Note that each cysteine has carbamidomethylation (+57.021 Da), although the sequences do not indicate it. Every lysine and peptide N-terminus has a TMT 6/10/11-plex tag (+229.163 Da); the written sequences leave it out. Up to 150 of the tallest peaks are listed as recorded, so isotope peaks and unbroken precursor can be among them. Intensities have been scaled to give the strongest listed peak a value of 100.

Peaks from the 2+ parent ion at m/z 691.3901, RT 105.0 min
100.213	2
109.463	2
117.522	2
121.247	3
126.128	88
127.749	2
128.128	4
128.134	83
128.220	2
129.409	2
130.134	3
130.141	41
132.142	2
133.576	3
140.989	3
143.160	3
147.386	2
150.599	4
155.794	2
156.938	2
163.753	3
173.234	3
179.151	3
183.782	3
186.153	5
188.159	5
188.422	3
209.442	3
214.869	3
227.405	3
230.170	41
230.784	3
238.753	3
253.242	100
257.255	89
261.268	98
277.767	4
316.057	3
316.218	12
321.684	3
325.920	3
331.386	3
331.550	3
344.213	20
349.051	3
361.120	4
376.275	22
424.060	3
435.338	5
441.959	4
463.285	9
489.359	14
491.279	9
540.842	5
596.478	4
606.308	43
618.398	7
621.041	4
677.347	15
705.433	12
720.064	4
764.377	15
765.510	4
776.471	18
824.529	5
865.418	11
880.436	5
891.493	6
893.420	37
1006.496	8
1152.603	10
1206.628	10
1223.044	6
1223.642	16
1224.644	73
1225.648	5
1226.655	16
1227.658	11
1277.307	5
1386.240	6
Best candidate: NFDASEIK
How sure: 99%
PTMs: only the fixed ones | Matched intensity: 47% | Backbone bonds with an ion: 7 of 7 | Measured neutral mass: 1380.766 Da | Residues the ladder does not order: none
Explained peaks: 126.128 (reporter) | 128.128 (reporter) | 128.134 (reporter) | 130.134 (reporter) | 130.141 (reporter) | 230.170 (tag ion) | 316.218 (a1) | 344.213 (b1) | 376.275 (y1) | 463.285 (a2) | 489.359 (y2) | 491.279 (b2) | 606.308 (b3) | 618.398 (y3) | 677.347 (b4) | 705.433 (y4) | 764.377 (b5) | 776.471 (y5) | 865.418 (a6) | 891.493 (y6) | 893.420 (b6) | 1006.496 (b7)

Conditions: The sample analysed here came from Mytilus galloprovincialis. Sample conditions: run type: fraction series; material: gills; mixed conditions: control, solvent control (acetone) and TDCPP 10 µg/L at 7 and 28 days; extract: high pH reversed-phase peptide fraction; fraction: fraction 4. Proteolysis was carried out with trypsin. Spectra from LTQ Orbitrap Elite.